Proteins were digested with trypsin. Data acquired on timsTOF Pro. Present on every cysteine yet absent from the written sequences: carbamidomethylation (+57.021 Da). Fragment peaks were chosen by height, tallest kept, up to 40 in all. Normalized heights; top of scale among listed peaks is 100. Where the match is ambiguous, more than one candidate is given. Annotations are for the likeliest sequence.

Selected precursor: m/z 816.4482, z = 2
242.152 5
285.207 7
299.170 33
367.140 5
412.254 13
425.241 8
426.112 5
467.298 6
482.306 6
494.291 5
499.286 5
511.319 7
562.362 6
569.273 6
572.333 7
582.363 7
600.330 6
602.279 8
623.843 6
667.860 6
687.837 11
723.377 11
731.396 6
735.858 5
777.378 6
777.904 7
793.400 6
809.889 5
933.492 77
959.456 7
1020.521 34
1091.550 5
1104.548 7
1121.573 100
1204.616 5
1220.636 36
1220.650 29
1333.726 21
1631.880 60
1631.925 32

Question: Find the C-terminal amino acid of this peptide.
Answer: Arginine, written R.

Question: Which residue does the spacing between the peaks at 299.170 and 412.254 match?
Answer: The step is 113.084; leucine or isoleucine (L/I) has residue mass 113.084 and matches it.

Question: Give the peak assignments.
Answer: y9 (1121.573), y7 (933.492), p (1631.880), y10 (1220.636), y8 (1020.521), b3 (299.170), y11 (1333.726), b4 (412.254), y9-NH3 (1104.548), b5 (511.319), y4 (572.333), y12++ (731.396), b5-NH3 (494.291)

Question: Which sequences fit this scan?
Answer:
1. GIQIVTSPYTIHFR | 0.99

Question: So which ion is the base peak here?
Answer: The m/z 1121.573 peak is y9, meaning the last 9 residues (TSPYTIHFR), charge 1+.

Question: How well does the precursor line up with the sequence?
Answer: Calculated m/z 816.4488 implies an error of -0.8 ppm.